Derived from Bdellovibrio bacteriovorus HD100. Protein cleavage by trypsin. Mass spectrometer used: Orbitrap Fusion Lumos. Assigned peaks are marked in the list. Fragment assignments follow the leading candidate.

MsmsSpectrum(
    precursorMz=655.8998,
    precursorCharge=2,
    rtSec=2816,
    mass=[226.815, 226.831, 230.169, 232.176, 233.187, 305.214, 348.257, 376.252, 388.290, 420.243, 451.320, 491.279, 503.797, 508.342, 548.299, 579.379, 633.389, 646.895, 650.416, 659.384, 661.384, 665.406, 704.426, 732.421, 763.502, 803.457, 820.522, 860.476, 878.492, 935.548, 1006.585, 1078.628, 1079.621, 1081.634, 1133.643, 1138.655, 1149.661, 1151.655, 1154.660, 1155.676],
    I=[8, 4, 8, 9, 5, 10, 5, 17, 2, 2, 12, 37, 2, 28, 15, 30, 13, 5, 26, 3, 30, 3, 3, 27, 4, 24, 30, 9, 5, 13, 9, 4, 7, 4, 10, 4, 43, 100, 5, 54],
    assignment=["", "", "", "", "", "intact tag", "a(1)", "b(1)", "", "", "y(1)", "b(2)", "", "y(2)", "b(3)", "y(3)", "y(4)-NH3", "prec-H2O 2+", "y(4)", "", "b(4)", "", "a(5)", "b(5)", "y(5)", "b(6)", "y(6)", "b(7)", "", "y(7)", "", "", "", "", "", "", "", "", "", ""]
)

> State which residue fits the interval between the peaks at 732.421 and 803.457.
Taking the difference yields 71.036, in agreement with alanine (A), residue mass 71.037.

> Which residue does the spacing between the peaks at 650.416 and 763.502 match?
The two peaks differ by 113.086; this matches leucine or isoleucine (L/I), residue mass 113.084.

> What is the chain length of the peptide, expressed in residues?
A total of 8 residues.

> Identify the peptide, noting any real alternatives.
[TMTpro]-ADGLAAGK[TMTpro]
Est. probability: 99%

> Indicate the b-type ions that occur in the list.
b1, b2, b3, b4, b5, b6 and b7.

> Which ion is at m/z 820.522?
m/z 820.522 represents y(6), namely the last 6 residues (GLAAGK), charge 1+.